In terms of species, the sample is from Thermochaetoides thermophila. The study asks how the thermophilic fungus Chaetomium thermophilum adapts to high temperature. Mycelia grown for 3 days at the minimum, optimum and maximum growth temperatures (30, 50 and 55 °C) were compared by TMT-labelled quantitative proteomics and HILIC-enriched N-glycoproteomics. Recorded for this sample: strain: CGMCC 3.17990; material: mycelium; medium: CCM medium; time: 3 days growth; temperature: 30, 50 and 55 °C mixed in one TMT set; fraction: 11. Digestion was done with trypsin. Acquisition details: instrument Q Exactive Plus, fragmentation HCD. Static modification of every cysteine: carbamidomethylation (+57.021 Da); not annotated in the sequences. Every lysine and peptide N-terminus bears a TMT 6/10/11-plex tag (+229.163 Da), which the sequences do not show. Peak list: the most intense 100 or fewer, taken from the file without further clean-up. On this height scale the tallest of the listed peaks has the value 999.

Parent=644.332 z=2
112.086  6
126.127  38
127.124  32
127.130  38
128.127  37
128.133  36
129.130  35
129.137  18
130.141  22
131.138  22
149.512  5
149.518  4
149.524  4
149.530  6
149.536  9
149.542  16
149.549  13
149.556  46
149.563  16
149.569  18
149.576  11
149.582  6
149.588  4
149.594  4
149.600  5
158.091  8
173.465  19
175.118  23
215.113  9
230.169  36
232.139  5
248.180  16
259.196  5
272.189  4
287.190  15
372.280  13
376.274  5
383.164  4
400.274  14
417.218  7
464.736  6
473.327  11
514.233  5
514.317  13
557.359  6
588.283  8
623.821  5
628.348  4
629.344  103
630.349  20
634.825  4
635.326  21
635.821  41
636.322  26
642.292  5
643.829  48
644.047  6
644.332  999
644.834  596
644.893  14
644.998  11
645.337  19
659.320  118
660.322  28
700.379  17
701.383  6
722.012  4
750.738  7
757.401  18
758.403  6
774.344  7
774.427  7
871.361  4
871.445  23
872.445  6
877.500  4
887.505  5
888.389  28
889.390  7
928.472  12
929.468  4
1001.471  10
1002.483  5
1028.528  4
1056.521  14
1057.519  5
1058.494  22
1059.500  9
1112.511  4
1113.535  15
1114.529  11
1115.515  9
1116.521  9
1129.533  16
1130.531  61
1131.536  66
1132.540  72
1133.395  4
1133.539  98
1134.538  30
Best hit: GINDAGNGQGR [firm]
Chemical formula: C48[13C]4H87N18[15N]O19; Calculated monoisotopic mass: 1286.6530 Da; Backbone bonds with an ion: 10 of 10; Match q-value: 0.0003; Neutral mass: 1286.649 Da; Residues the ladder does not order: none
Peaks accounted for:
112.086,R-NH3 immonium
126.127,tag reporter
127.124,tag reporter
127.130,tag reporter
128.127,tag reporter
128.133,tag reporter
129.130,tag reporter
129.137,tag reporter
130.141,tag reporter
131.138,tag reporter
158.091,y1-NH3
175.118,y1
215.113,y2-NH3
230.169,tag ion
232.139,y2
259.196,a1
287.190,b1
372.280,a2
400.274,b2
417.218,y4
514.233,y5-NH3
514.317,b3
588.283,y6
629.344,b4
630.349,b4 13C
635.326,prec-H2O++
635.821,prec-NH3++
636.322,prec-NH3++ 13C
642.292,y7-NH3
644.332,prec++
644.834,prec++ 13C
645.337,prec++ 13C2
659.320,y7
660.322,y7 13C
700.379,b5
701.383,b5 13C
757.401,b6
758.403,b6 13C
774.344,y8
871.361,y9-NH3
871.445,b7
872.445,b7 13C
888.389,y9
889.390,y9 13C
928.472,b8
929.468,b8 13C
1001.471,y10
1002.483,y10 13C
1028.528,a9
1056.521,b9
1057.519,b9 13C
1113.535,b10
1114.529,b10 13C